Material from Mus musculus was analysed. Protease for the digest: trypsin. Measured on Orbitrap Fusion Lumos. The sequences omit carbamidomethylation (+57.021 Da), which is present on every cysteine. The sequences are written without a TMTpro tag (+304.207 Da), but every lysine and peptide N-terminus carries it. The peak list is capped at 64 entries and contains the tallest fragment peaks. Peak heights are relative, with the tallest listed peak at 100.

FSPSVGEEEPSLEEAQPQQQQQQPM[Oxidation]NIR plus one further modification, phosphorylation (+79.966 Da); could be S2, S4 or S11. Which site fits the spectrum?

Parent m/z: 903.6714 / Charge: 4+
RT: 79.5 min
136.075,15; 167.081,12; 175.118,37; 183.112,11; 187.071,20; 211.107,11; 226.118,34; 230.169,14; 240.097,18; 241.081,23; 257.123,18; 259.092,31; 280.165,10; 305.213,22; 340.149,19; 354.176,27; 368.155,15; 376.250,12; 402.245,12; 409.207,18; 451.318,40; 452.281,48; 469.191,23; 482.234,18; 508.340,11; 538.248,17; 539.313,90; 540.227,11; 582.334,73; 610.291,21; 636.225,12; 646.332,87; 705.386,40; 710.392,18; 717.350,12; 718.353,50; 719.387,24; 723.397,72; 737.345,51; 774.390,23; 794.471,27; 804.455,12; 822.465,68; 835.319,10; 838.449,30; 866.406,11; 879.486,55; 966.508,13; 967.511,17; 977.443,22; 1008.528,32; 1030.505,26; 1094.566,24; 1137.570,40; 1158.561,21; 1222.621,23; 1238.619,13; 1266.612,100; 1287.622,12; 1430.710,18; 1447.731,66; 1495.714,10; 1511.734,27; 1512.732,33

With the modification at S11, the peptide reads FSPSVGEEEPS[Phospho]LEEAQPQQQQQQPM[Oxidation]NIR. There is a fit between b4 at 723.397, b5 at 822.465 and b9 at 1266.612 and S11, and none between b4 at 723.397, b5 at 822.465 and b9 at 1266.612 and S4. Putting the modification on S11 matches b2 at 539.313, b4 at 723.397 and b9 at 1266.612; putting it on S2 does not.

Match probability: 0.95
Annotated peaks:
175.12  y1
187.07  int(GE)
226.12  int(QP)
241.08  int(EE-H2O)
257.12  int(QQ)
259.09  int(EE)
305.21  tag ion
354.18  int(QPQ)
402.25  y3
452.28  b1
482.23  int(QPQQ)
539.31  b2
582.33  y5-CH4SO
610.29  int(PQQQQ)
636.23  int(PS[Phospho]LEE)
646.33  y5
705.39  b4-H2O
710.39  y6-CH4SO
723.40  b4
774.39  y6
794.47  a5
804.46  b5-H2O
822.47  b5
838.45  y7-CH4SO
879.49  b6
966.51  y8-CH4SO
1008.53  b7
1030.51  y8
1094.57  y9-CH4SO
1137.57  b8
1158.56  y9
1222.62  y10-CH4SO
1238.62  a9
1266.61  b9
1447.73  y12-CH4SO
1511.73  y12
1512.73  y12 isotope